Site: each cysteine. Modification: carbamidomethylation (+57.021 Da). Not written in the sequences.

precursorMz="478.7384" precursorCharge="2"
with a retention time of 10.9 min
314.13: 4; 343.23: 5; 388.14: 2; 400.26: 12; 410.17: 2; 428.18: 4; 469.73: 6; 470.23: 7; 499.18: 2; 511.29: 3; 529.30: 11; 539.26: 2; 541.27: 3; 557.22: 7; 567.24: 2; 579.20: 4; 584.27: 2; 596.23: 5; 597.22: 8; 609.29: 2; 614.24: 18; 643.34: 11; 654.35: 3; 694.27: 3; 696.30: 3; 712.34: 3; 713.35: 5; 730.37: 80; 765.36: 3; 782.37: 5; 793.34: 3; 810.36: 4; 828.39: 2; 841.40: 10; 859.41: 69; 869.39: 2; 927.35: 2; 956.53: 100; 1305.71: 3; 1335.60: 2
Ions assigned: y7 (730.37) | y8 (859.41) | b6 (614.24) | y4 (400.26) | y5 (529.30) | y6 (643.34) | y8-H2O (841.40) | b6-NH3 (597.22) | precursor-NH3²⁺ (470.23) | b5 (557.22) | precursor-H2O²⁺ (469.73) | y3 (343.23) | a8 (782.37) | y7-NH3 (713.35) | b6-H2O (596.23) | b8 (810.36) | b4 (428.18) | b3 (314.13) | b8-NH3 (793.34) | y5-H2O (511.29) | b7-NH3 (694.27) | b4-H2O (410.17) | internal-SNEG (388.14)
Putative IDs:
* PESNEGPVK - 0.99
Modified residues: none | Calculated mass: 955.4611 Da | Explained intensity: 67% | Source protein: Protein disulfide-isomerase A3 (Pdia3, P27773) | Position in protein: 371-379 | Taxon: Mus musculus | Cleavage: one end was not made by the enzyme | Order not fixed by the main ion series: P7-V8

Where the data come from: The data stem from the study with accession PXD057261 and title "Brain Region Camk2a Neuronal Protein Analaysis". Organism: Mus musculus. Sample conditions: extract: BONCAT-labelled protein enrichment (DBCO beads). Proteolysis was carried out with trypsin. MS instrument: timsTOF Pro.